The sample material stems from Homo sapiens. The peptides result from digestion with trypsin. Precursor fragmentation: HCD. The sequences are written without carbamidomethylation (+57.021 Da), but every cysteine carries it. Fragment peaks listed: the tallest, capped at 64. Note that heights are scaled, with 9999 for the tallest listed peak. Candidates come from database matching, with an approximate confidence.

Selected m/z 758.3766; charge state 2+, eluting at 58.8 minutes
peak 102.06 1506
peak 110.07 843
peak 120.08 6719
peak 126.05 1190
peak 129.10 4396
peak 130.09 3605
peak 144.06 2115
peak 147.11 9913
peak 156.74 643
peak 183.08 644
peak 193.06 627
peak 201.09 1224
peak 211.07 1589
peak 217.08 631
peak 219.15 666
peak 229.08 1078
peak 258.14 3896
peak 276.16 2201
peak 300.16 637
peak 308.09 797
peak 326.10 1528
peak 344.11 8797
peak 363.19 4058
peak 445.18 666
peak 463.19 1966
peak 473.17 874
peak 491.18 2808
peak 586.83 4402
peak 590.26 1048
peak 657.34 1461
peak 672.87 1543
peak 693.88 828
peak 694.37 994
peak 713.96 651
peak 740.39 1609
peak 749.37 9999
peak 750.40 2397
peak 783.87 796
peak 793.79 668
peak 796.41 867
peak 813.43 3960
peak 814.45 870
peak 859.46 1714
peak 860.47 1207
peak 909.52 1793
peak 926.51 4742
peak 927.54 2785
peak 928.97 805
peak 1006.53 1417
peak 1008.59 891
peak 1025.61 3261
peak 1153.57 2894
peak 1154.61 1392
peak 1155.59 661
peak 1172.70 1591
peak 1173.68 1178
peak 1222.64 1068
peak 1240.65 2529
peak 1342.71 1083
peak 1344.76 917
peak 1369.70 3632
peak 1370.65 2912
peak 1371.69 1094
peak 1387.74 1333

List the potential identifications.
[+42.0106]-EGDFVLRFFSEK
Posterior probability: 99%

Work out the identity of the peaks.
102.06 is E immonium; 120.08 is F immonium; 129.10 is y1-H2O; 130.09 is y1-NH3; 144.06 is a1; 147.11 is y1; 201.09 is a2; 211.07 is b2-H2O; 217.08 is internal SE; 229.08 is b2; 258.14 is y2-H2O; 276.16 is y2; 326.10 is b3-H2O; 344.11 is b3; 363.19 is y3; 473.17 is b4-H2O; 491.18 is b4; 586.83 is y9++; 749.37 is p-H2O++; 796.41 is y6-NH3; 813.43 is y6; 926.51 is y7; 1153.57 is b9

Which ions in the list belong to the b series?
b2, b3, b4 and b9.

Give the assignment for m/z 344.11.
m/z 344.11 corresponds to b3, i.e. the first 3 residues (EGD), charge 1+.